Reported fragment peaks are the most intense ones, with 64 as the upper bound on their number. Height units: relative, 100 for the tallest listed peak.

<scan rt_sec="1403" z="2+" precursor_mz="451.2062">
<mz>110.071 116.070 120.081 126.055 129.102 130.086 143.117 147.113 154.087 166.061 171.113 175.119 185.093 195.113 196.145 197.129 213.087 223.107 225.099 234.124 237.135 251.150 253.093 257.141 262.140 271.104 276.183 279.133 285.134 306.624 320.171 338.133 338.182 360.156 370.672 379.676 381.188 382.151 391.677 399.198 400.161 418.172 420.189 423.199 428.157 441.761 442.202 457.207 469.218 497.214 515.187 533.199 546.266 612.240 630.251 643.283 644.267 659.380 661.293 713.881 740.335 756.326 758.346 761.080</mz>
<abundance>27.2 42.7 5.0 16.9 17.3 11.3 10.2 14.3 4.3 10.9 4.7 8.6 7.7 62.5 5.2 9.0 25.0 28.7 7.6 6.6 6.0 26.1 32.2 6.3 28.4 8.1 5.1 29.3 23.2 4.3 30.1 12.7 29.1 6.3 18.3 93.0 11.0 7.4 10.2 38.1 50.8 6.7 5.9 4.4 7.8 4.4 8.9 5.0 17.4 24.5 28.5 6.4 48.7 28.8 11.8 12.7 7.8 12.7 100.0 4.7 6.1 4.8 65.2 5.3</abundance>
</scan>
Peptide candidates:
1. (+42.01)-TPDFHDK (0.99)
Modifications: acetylation on the N-terminus
Precursor error: +0.1 ppm
Matched intensity: 68%
Backbone bonds with an ion: 6 of 6
Protein: Cytochrome c oxidase subunit 7B, mitochondrial (COX7B, P24311)
Species: Homo sapiens
Precursor neutral mass: 900.398 Da
Peak annotations: 661.29 = y5, 379.68 = y6(2+), 758.35 = y6, 400.16 = int DFH, 546.27 = y4, 116.07 = a1, 399.20 = y3, 253.09 = int HD, 612.24 = int PDFHD, 223.11 = b2-H2O, 515.19 = int DFHD, 262.14 = y2, 110.07 = imm H, 213.09 = int PD, 497.21 = int PDFH, 285.13 = int FH, 370.67 = y6-H2O(2+), 129.10 = y1-H2O, 147.11 = y1, 338.13 = b3-H2O, 643.28 = y5-H2O, 130.09 = y1-NH3, 381.19 = y3-H2O, 442.20 = precursor-H2O(2+), 644.27 = y5-NH3, 185.09 = int PD-CO, 225.10 = int HD-CO, 257.14 = int FH-CO, 360.16 = int PDF, 740.34 = y6-H2O, 120.08 = imm F

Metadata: Organism of origin: Homo sapiens. The digest was prepared with trypsin. MS/MS fragmentation: HCD.